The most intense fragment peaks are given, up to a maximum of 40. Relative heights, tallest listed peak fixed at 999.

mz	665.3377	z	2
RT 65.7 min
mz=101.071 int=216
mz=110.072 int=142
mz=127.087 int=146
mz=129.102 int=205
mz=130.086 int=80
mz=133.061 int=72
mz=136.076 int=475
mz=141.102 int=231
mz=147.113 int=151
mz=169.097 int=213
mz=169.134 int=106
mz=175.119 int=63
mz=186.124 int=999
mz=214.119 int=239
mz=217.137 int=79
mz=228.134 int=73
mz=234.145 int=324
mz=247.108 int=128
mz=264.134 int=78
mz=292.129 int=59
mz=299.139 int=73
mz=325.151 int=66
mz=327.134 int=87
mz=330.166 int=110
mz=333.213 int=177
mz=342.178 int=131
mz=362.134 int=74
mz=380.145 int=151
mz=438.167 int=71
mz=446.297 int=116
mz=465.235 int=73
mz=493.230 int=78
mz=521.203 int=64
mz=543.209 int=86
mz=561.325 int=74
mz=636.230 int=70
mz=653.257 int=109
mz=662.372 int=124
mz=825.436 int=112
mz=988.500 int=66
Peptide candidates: {"NVQYYTDIVSK": "99%"}
Modified residues: none
Chemical formula: C60H92N14O20
Cleavages seen: 9 of 10
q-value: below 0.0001
Neutral mass: 1328.661 Da
Matched peaks:
101.071	imm. Q
129.102	y1-18
130.086	y1-17
136.076	imm. Y
147.113	y1
186.124	a2
214.119	b2
228.134	int(VQ)
234.145	y2
264.134	int(QY-28)
292.129	int(QY)
299.139	int(YY-28)
325.151	b3-17
327.134	int(YY)
330.166	int(TDI)
333.213	y3
342.178	b3
362.134	int(YTD-18)
380.145	int(YTD)
446.297	y4
493.230	int(YTDI)
543.209	int(YYTD)
561.325	y5
662.372	y6
825.436	y7
988.500	y8

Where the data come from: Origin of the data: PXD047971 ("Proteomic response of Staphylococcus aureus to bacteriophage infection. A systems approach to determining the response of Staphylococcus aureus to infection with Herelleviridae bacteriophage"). Species sampled: Staphylococcus aureus. Cells were lysed with lysostaphin and deoxycholate, reduced with TCEP, alkylated with chloroacetamide, precipitated with chloroform-methanol, digested with trypsin and desalted on C18. Analysis was by nanoLC reversed-phase C18 on a Q Exactive HF-X with nano-ESI. The sample: strain: SA191REV (sequence type 239); material: cells; medium: LB. The protease used was trypsin.